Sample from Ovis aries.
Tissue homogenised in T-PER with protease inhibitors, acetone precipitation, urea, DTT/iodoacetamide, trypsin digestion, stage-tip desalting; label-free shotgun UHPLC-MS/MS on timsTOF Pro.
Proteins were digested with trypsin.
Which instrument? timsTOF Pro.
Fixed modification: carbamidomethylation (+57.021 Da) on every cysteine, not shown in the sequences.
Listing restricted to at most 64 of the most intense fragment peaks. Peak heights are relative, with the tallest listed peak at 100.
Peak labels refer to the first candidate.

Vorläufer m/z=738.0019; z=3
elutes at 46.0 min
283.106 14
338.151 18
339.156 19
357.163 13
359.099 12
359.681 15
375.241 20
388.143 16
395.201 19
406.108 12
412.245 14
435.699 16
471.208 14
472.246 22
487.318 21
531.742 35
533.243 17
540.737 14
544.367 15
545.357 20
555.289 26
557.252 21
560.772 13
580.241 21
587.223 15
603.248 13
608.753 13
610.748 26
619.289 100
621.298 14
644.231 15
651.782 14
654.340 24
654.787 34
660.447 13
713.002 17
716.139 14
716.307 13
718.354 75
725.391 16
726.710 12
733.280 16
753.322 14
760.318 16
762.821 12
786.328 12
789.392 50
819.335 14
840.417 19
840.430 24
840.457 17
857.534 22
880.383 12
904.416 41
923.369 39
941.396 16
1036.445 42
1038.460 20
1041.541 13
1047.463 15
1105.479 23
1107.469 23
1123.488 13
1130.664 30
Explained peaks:
338.151  b2
359.681  y6 2+
395.201  y7 2+
472.246  y4
555.289  y5-CH4SO
610.748  b10-NH3 2+
619.289  y5
654.787  b11 2+
718.354  y6
725.391  y7-CH4SO
789.392  y7
840.417  y8-CH4SO
904.416  y8
923.369  b7
1036.445  b8
1105.479  b9-H2O
1123.488  b9
Proposed peptides:
* [+43.0058]-FFEHFGDLSNADAVM[+15.9949]NNPK: low
Measured neutral mass: 2210.984 Da